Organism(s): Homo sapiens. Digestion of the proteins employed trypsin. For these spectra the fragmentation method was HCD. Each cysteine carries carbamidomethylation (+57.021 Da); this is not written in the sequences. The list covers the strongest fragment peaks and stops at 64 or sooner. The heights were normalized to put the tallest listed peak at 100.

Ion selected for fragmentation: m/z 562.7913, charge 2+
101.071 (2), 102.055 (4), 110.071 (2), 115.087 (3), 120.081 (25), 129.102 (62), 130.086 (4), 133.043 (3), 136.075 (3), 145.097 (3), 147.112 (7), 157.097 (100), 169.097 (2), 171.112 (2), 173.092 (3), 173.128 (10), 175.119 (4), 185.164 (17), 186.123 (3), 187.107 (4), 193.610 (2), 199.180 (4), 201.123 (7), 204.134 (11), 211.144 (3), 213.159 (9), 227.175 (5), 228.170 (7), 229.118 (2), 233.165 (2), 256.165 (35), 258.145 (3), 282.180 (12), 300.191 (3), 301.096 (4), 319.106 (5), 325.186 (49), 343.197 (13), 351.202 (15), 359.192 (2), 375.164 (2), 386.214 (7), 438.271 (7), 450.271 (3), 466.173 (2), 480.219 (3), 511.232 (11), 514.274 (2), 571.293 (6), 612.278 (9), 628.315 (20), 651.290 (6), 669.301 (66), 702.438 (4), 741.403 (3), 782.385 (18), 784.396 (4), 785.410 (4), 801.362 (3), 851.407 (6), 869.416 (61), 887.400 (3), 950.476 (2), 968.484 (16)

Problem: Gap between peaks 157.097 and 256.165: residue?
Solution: Gap: 99.068 | Match: valine (V) | Residue mass: 99.068

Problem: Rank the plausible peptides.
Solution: [+43.0058]-LVSLGTCFGK (99%)

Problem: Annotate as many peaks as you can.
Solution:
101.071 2 n/a
102.055 4 n/a
110.071 2 n/a
115.087 3 n/a
120.081 25 Imm-F
129.102 62 a1
130.086 4 y1-NH3
133.043 3 Imm-C(cam)
136.075 3 n/a
145.097 3 n/a
147.112 7 y1
157.097 100 b1
169.097 2 n/a
171.112 2 internal LG
173.092 3 n/a
173.128 10 internal SL-CO
175.119 4 n/a
185.164 17 n/a
186.123 3 y2-H2O
187.107 4 y2-NH3
193.610 2 n/a
199.180 4 n/a
201.123 7 internal SL
204.134 11 y2
211.144 3 n/a
213.159 9 n/a
227.175 5 n/a
228.170 7 a2
229.118 2 n/a
233.165 2 n/a
256.165 35 b2
258.145 3 internal SLG
282.180 12 internal VSL-H2O
300.191 3 internal VSL
301.096 4 internal GTC-H2O
319.106 5 internal GTC
325.186 49 b3-H2O
343.197 13 b3
351.202 15 y3
359.192 2 internal SLGT
375.164 2 n/a
386.214 7 n/a
438.271 7 b4-H2O
450.271 3 n/a
466.173 2 internal GTCF
480.219 3 n/a
511.232 11 y4
514.274 2 n/a
571.293 6 n/a
612.278 9 y5
628.315 20 n/a
651.290 6 y6-H2O
669.301 66 y6
702.438 4 n/a
741.403 3 n/a
782.385 18 y7
784.396 4 n/a
785.410 4 n/a
801.362 3 n/a
851.407 6 y8-H2O
869.416 61 y8
887.400 3 n/a
950.476 2 y9-H2O
968.484 16 y9

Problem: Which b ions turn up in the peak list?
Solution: b1, b2 and b3.

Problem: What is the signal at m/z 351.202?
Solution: The peak at m/z 351.202 is y3: the last 3 residues (FGK), charge 1+.